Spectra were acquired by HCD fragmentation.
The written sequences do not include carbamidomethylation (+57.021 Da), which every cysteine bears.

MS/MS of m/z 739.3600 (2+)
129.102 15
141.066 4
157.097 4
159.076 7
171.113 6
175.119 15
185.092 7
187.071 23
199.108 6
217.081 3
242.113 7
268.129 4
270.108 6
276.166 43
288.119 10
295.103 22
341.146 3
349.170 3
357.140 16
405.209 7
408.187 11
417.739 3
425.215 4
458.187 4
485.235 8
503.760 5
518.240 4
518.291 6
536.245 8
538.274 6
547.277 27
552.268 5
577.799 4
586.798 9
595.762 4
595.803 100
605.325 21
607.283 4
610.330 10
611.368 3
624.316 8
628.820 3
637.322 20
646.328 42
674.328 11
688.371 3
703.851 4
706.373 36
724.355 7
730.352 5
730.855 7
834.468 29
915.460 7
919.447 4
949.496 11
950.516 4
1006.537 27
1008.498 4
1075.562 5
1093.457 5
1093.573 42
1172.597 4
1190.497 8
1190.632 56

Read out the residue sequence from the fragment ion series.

Precursor record: m/z 739.3600 | charge 2+ | neutral mass 1476.705 Da.

y series from the C-terminal end, starting value H2O + H+ (19.018):
y1 175.119: +156.101 = R
y2 276.166: +101.047 = T
y3 405.209: +129.043 = E
y4 518.291: +113.082 = L/I
y5 605.325: +87.034 = S
y6 706.373: +101.048 = T
y7 834.468: +128.095 = K
y8 949.496: +115.028 = D
Last y ion to whole peptide (MH+): 528.22 = a gap of unknown composition

b ions, from the N-terminus, starting at a proton (1.007):
b 187.071: +186.064 = maybe W, or A + D, or E + G; order not shown
b 288.119: +101.048 = T

Given the precursor mass, the b ion at 288.119 and the y ion at 949.496 break bonds that are 241.11 apart: a gap of unknown composition

Partial sequence: <186.064>T<241.11>DKTSLETR. Mass does not tell L from I, so L stands for either.

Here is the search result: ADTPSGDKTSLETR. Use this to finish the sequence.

186.064 = AD (calculated 186.064)
241.11 = PSG (calculated 241.106)
The whole peptide comes to 1476.706 Da, against 1476.705 measured.

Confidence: 99%
Matched peaks: 175.12 is y(1)+; 276.17 is y(2)+; 405.21 is y(3)+; 518.29 is y(4)+; 605.33 is y(5)+; 706.37 is y(6)+; 834.47 is y(7)+; 417.74 is y(7)++; 949.50 is y(8)+; 503.76 is y(9)++; 547.28 is y(10)++; 595.80 is y(11)++; 646.33 is y(12)++; 187.07 is b(2)+; 288.12 is b(3)+; 538.27 is y(10)-H2O++; 1172.60 is y(11)-H2O+; 586.80 is y(11)-H2O++; 637.32 is y(12)-H2O++; 270.11 is b(3)-H2O+; 159.08 is a(2)+; 730.35 is precursor-H2O++; 157.10 is PS-CO internal; 171.11 is TP-CO internal; 185.09 is PS internal; 199.11 is TP internal; 217.08 is DT internal; 242.11 is PSG internal; 357.14 is PSGD internal; 485.24 is PSGDK internal; 730.86 is precursor-H2O++ isotope